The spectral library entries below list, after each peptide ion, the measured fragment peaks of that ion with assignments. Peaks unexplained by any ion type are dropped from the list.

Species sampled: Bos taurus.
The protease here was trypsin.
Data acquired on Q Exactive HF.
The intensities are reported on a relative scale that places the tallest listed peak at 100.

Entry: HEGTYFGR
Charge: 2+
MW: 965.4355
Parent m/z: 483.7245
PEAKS
829.382:33 y7
700.341:47 y6
542.269:5 y4
474.717:8 precursor-H2O++
379.206:3 y3
267.109:37 b2
249.098:15 b2-H2O
239.113:23 a2
175.119:29 y1
158.092:6 y1-NH3
136.075:8 Imm-Y
120.081:4 Imm-F
112.087:4 Imm-R-NH3
110.071:100 Imm-H
102.055:4 Imm-E
84.045:5 Imm-E-H2O
74.061:4 Imm-T
Confidence: very high

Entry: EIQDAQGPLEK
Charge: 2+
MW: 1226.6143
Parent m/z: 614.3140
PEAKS
985.491:23 y9
968.465:19 y9-NH3
967.486:6 y9-H2O
857.433:59 y8
742.411:36 y7
671.367:22 y6
654.343:20 y6-NH3
653.357:7 y6-H2O
543.313:84 y5
539.243:11 b5-H2O
493.253:6 y9++
486.292:21 y4
484.244:28 y9-H2O++
468.211:32 b4-H2O
397.211:8 int(GPLE)
353.181:29 b3-H2O
315.128:10 int(QDA)
276.155:13 y2
268.167:6 int(GPL)
258.145:13 y2-H2O
244.093:27 int(QD)
243.134:18 b2
242.149:16 int(IQ)
225.124:30 b2-H2O
215.139:100 a2
147.113:23 y1
130.086:10 y1-NH3
129.102:20 y1-H2O
102.055:10 a1
101.071:63 Imm-Q
86.097:40 Imm-L/I
Confidence: very high

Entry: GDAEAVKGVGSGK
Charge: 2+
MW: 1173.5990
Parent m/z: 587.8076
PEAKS
802.472:50 y9
731.436:79 y8
632.372:88 y7
506.238:42 b12-NH3++
504.276:85 y6
244.092:59 b3
147.112:95 y1
130.086:35 y1-NH3
129.102:100 y1-H2O
Confidence: very high

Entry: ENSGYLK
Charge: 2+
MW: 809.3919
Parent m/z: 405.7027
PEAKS
681.350:7 y6
664.327:5 y6-NH3
567.313:30 y5
480.281:25 y4
423.259:16 y3
422.166:2 int(NSGY)
421.208:2 int(SGYL)
388.147:3 b4
370.133:13 b4-H2O
332.175:4 y6-H2O++
313.114:6 b3-H2O
308.123:14 int(SGY)
260.196:46 y2
244.093:3 b2
242.186:5 y2-H2O
227.066:3 b2-NH3
226.082:34 b2-H2O
221.091:4 int(GY)
216.098:3 a2
202.084:2 int(NS)
147.113:100 y1
145.061:4 int(SG)
136.075:57 Imm-Y
130.086:42 y1-NH3
129.102:61 y1-H2O
102.055:25 a1
101.107:2 Imm-K
87.056:8 Imm-N
86.097:24 Imm-L/I
84.081:43 Imm-K-NH3
84.045:50 Imm-E-H2O
60.045:10 Imm-S
Confidence: very high

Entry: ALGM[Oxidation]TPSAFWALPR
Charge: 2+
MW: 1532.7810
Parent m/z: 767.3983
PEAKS
1145.610:27 y10
1044.558:100 y9
947.511:16 y8
642.368:11 y5
564.301:16 y10-H2O++
522.786:13 y9++
472.220:12 b5-H2O
456.296:12 y4
385.254:17 y3
325.187:8 b4-CH4SO
306.111:14 int(GM[Oxidation]T)
272.171:32 y2
242.150:18 b3
205.064:16 int(GM[Oxidation])
185.129:12 b2
175.120:9 y1
157.134:25 a2
120.081:9 Imm-F
Confidence: very high